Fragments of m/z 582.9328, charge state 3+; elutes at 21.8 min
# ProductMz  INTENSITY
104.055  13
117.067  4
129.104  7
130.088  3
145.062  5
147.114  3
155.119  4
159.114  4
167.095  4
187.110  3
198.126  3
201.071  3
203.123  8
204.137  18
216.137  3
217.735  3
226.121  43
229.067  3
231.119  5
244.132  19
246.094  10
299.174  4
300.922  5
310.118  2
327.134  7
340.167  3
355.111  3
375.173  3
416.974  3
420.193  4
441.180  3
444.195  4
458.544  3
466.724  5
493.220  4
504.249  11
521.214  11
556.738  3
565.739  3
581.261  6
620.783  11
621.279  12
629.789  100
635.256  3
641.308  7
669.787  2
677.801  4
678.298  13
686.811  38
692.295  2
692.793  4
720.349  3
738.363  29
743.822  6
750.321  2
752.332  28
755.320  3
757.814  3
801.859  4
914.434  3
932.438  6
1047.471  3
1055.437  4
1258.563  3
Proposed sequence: GSVMNPNDH(+57.02)PHGGGEGK, 90%
Molecular formula: C70H107N25O26S; Monoisotopic mass: 1745.7540 Da; Bond coverage: 13 of 16; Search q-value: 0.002; Order not fixed by the main ion series: G1-S2
Identified fragments: 104.06 is Imm-M, 117.07 is a2, 129.10 is y1-H2O, 130.09 is y1-NH3, 145.06 is b2, 147.11 is y1, 167.10 is y3++, 187.11 is y2-NH3, 203.12 is internal-VM-CO, 204.14 is y2, 216.14 is a3, 226.12 is b3-H2O, 231.12 is internal-VM, 244.13 is b3, 246.09 is internal-MN, 310.12 is internal-DH(+57.02), 327.13 is internal-PND, 375.17 is b4, 441.18 is internal-NPND, 466.72 is y9++, 504.25 is y6, 521.21 is internal-PNDH(+57.02), 581.26 is y11++, 620.78 is y12-H2O++, 621.28 is y12-NH3++, 629.79 is y12++, 641.31 is y7, 677.80 is y13-H2O++, 678.30 is y13-NH3++, 686.81 is y13++, 720.35 is y8-H2O, 738.36 is y8, 743.82 is y14-NH3++, 752.33 is y14++, 801.86 is y15++, 914.43 is y9-H2O, 932.44 is y9, 1047.47 is y10, 1258.56 is y12

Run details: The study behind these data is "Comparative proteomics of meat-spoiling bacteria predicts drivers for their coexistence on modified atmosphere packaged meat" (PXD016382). Sample details: material: bacterial cells; medium: meat simulation medium; time: exponential growth phase. Protease for the digest: trypsin. The instrument in this experiment was Q Exactive HF-X; ions were fragmented by HCD.